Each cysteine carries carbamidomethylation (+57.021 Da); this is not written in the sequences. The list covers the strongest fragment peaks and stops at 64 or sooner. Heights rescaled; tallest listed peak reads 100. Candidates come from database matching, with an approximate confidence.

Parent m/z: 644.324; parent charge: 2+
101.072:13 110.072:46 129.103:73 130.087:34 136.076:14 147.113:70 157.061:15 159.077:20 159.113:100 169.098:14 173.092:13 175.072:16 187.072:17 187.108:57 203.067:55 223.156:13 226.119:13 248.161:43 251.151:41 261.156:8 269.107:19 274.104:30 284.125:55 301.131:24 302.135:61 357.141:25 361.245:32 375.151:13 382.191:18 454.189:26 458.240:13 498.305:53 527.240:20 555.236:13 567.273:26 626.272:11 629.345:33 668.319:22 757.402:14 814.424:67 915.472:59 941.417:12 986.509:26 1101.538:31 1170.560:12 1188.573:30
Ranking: {"VSDATGQMHLTK": 0.99}
Elemental formula: C53H90N16O19S
Theoretical neutral mass: 1286.6289 Da
Intensity explained: 86%
Bonds covered: 11 of 11
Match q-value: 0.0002
Source protein: Macrophage-capping protein (CAPG, A0A3Q2H7R9)
Protein's organism: Equus caballus
Neutral mass: 1286.633 Da
Order not shown by the fragments: none
Assigned peaks: {"imm Q": 101.07, "imm H": 110.07, "y1-18": 129.10, "y1-17": 130.09, "y1": 147.11, "internal TG": 159.08, "a2": 159.11, "b2-18": 169.10, "internal AT": 173.09, "internal SD-28": 175.07, "internal DA": 187.07, "b2": 187.11, "internal SD": 203.07, "internal HL-28": 223.16, "y2": 248.16, "internal HL": 251.15, "internal MH": 269.11, "internal SDA": 274.10, "b3-18": 284.13, "b3": 302.14, "y3": 361.25, "internal SDAT": 375.15, "internal MHL": 382.19, "internal GQMH": 454.19, "y8^2+": 458.24, "y4": 498.31, "y5": 629.35, "y6": 757.40, "y7": 814.42, "y8": 915.47, "y9": 986.51, "y10": 1101.54, "y11-18": 1170.56, "y11": 1188.57}

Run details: The analysed material came from Equus caballus. Recorded for this sample: material: synovial fluid; extract: ProteoMiner depleted. Enzymatic digestion was performed using trypsin. The data come from Q Exactive.